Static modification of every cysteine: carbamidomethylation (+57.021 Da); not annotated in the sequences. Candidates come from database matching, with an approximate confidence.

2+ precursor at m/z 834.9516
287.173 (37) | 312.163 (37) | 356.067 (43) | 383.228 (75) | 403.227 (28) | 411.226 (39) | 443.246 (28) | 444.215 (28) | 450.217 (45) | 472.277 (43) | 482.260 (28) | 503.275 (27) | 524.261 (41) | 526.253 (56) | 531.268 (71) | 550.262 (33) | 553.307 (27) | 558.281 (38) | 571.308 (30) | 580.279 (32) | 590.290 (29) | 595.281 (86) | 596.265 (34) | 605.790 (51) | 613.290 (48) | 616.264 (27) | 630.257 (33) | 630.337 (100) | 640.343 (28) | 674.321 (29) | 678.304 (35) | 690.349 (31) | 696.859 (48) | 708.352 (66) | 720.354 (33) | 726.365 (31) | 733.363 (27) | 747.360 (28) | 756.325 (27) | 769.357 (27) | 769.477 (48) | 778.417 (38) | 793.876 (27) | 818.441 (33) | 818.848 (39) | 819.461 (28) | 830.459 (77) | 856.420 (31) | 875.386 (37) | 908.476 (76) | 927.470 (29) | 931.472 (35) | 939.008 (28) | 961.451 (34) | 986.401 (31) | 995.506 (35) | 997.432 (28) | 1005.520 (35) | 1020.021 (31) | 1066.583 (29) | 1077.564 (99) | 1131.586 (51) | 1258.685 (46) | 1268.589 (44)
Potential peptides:
1. [Delta:H(2)C(2)]-LDGVDSLLSIVQMPR - 90%
Calculated mass: 1667.8916 Da; Mass error: -1.8 ppm; Explained intensity: 31%; Backbone bonds with an ion: 7 of 14; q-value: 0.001; Measured neutral mass: 1667.889 Da
Ion assignments: 383.228 = a4, 411.226 = b4, 472.277 = y8++, 526.253 = b5, 531.268 = y4, 595.281 = b6-H2O, 613.290 = b6, 630.337 = y5, 708.352 = b7-H2O, 726.365 = b7, 830.459 = y7, 908.476 = b9-H2O, 1258.685 = y11

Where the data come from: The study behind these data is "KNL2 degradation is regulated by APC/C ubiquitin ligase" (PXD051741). Species of origin: Arabidopsis thaliana. Recorded for this sample: extract: IgG bead affinity purification, in-gel tryptic digest. Digestion was done with trypsin. For these measurements the instrument was maXis.